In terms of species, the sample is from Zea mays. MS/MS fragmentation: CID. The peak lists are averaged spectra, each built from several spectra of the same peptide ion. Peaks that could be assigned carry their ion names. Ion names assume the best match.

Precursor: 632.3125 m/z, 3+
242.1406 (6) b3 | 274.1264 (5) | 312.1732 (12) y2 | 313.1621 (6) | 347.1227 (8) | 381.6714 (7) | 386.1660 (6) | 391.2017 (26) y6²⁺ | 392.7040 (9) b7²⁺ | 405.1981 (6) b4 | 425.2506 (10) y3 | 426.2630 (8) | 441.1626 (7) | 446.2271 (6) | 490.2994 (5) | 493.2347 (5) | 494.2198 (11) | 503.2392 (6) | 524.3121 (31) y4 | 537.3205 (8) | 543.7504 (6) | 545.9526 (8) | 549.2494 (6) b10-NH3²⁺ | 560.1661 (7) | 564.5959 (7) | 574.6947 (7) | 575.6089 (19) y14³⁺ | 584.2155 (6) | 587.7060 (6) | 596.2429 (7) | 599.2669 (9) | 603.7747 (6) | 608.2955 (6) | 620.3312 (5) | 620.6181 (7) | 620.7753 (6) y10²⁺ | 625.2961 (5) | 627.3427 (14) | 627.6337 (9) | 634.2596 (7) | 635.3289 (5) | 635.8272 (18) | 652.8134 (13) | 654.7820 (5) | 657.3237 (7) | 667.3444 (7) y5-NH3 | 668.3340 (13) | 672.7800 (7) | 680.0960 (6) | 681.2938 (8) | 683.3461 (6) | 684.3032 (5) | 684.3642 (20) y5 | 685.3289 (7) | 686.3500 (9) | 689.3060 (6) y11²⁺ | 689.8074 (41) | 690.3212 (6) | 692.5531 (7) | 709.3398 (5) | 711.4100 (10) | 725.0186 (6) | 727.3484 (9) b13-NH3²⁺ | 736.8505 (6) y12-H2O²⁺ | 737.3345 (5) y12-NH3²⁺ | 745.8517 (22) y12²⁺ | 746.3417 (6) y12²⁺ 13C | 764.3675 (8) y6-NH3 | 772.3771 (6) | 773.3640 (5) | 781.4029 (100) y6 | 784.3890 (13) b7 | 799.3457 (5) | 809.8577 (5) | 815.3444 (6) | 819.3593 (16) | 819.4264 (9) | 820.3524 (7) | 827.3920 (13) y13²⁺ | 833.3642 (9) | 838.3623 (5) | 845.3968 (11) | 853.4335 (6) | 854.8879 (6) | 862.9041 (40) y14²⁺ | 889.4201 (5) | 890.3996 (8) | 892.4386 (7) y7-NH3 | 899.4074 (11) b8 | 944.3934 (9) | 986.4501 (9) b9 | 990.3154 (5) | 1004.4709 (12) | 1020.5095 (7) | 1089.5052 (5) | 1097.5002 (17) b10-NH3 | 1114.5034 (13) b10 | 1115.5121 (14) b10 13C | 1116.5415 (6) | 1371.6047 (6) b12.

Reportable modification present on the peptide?
Yes: carbamidomethylation on C12.

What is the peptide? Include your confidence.
  GLAYLHEDSQPC(cam)VIHR (confidence 0.99)